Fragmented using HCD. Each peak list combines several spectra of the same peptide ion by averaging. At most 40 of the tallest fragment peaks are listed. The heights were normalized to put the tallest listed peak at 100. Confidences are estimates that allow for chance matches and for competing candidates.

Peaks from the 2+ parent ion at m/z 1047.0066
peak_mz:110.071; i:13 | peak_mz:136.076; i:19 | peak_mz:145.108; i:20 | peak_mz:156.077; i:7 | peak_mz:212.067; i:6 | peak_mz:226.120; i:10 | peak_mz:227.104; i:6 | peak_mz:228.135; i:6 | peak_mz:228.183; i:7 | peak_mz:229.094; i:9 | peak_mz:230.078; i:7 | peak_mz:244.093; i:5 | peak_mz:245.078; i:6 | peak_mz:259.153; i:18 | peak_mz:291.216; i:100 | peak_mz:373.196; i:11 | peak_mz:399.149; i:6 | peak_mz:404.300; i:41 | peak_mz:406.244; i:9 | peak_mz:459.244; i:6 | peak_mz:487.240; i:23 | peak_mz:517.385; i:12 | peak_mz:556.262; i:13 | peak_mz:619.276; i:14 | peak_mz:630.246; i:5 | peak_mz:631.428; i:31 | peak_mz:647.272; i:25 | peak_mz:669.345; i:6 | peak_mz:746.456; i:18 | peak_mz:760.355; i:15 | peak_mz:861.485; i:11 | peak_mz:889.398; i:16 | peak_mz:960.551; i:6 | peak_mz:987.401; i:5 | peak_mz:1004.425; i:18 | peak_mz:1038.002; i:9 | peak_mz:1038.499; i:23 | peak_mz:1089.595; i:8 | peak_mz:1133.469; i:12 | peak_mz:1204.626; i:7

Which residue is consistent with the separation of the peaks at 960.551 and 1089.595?
The separation is 129.044, consistent with glutamate (E) at residue mass 129.043.

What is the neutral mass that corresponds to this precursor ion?
The value is 2091.999 Da, the product of (m/z − 1.00728) and 2.

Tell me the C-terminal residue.
Lysine, K.

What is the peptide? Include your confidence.
(+144.10)-NNNC(+57.02)LEDEVDDNLIK(+144.10) (firm, 99%)

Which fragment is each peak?
291.216 y1, 404.300 y2, 631.428 y4, 647.272 b4, 487.240 b3, 1038.499 precursor-17(2+), 145.108 whole tag, 746.456 y5, 259.153 b1, 1004.425 b7, 889.398 b6, 760.355 b5, 619.276 a4, 1133.469 b8, 517.385 y3, 861.485 y6, 373.196 b2, 1038.002 precursor-18(2+), 229.094 int NN, 1089.595 y8, 230.078 int DN, 1204.626 y9, 245.078 int ED, 228.135 int NL, 459.244 a3, 960.551 y7, 987.401 b7-17, 630.246 b4-17

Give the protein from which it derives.
Uncharacterized protein PF3D7_1446700 (PF14_0444, Q8IL06), residues 64 to 78.